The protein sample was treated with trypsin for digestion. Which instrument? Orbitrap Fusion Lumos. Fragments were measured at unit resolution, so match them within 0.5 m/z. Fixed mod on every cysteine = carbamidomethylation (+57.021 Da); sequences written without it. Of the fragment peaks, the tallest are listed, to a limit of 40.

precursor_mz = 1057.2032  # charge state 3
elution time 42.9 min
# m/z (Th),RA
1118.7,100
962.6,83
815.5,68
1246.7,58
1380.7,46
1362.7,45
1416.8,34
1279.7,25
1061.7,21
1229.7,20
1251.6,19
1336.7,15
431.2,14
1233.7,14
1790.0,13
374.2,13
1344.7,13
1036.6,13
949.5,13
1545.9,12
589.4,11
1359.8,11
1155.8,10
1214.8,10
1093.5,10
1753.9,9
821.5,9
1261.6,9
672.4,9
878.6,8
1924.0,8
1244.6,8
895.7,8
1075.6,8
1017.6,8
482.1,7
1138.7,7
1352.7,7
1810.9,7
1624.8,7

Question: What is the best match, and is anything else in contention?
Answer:
1) EIEAGALHGASGWTPFEGLQGVFPELTTVR, probability 99%

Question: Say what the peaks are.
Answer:
y10	1118.7
y8	962.6
y7	815.5
y11	1246.7
b14	1380.7
b14-H2O	1362.7
y13	1416.8
b13	1279.7
y9	1061.7
y11-NH3	1229.7
a13	1251.6
y16	1790.0
b11	1036.6
b10	949.5
y14	1545.9
y5	589.4
y12	1359.8
b12	1093.5
b17	1753.9
b8	821.5
b13-H2O	1261.6
b9	878.6
b19	1924.0
y16(2+)	895.7
b12-H2O	1075.6
b20-H2O(2+)	1017.6
y8(2+)	482.1
a14	1352.7
b18	1810.9
b16	1624.8

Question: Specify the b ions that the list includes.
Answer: b8, b9, b10, b11, b12, b13, b14, b16, b17, b18 and b19.